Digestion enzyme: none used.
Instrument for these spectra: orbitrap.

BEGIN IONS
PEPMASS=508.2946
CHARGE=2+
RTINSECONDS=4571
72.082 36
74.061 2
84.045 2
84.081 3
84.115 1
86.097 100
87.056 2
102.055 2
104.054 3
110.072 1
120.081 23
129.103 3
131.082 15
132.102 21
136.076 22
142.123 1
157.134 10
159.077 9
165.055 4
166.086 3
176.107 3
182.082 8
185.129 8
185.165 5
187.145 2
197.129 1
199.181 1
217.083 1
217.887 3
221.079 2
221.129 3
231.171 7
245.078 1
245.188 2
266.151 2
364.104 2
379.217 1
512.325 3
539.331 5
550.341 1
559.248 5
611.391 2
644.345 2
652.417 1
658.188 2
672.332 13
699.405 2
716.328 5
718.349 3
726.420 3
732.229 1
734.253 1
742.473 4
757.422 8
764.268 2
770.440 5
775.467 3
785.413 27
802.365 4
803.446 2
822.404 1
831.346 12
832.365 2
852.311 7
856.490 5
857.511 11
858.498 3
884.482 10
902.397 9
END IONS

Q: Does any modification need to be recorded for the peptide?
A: Nope.

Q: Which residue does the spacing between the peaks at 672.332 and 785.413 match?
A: Difference 113.081, in line with leucine or isoleucine (L/I) (residue mass 113.084).

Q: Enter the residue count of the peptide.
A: A total of 9 residues.

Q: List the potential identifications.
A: {"SADERILVI": "firm"}

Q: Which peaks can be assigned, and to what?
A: 72.082 imm V | 84.045 imm E-H2O | 86.097 imm L/I | 102.055 imm E | 131.082 a2 | 132.102 y1 | 159.077 b2 | 217.083 internal-DE-CO | 231.171 y2 | 245.078 internal-DE | 559.248 b5 | 672.332 b6 | 757.422 a7 | 785.413 b7 | 856.490 a8 | 857.511 y7 | 884.482 b8